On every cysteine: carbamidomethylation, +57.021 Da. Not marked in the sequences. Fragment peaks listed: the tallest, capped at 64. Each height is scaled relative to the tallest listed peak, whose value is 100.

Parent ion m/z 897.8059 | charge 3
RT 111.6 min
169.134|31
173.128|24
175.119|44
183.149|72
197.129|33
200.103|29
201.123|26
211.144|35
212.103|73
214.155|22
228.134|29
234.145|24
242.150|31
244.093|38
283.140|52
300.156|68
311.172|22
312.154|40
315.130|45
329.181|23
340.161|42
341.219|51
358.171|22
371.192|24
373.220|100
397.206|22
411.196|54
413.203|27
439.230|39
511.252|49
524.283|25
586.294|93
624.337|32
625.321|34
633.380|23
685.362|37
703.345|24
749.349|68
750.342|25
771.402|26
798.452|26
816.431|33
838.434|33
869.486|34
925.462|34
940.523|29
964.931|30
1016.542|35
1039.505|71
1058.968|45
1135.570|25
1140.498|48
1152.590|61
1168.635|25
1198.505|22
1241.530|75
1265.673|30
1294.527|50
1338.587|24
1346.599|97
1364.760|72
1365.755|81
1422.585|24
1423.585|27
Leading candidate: SIKNEMISIPNAQLLNSDVINYSK (prob. 99%)
Molecular formula: C117H195N31O39S
Matched intensity: 20%
Backbone bonds with an ion: 13 of 23
Taxon: Ruegeria pomeroyi
Order not fixed by the main ion series: S1-I2, K3-M6, S8-I9, P10-Q13, D18-V19, S23-K24
Explained peaks:
a(2) 173.128
b(2) 201.123
y(2) 234.145
y(3) 397.206
y(4) 511.252
y(5) 624.337
b(6) 703.345
b(7) 816.431
y(7) 838.434
y(8) 925.462
b(9) 1016.542
y(9) 1039.505
y(10)-17 1135.570
y(10) 1152.590
y(11) 1265.673

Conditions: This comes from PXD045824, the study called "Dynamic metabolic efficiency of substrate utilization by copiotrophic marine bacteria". Organisms in this study: Alteromonas macleodii and Ruegeria pomeroyi DSS-3. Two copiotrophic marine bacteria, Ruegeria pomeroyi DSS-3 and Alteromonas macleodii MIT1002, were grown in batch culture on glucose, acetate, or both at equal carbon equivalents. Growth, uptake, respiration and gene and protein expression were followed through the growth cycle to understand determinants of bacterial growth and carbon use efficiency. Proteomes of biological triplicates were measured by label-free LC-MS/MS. Sample conditions: strain: DSS-3; material: cells; medium: glucose + acetate. Proteins were digested with trypsin. Mass spectrometer used: Orbitrap Fusion.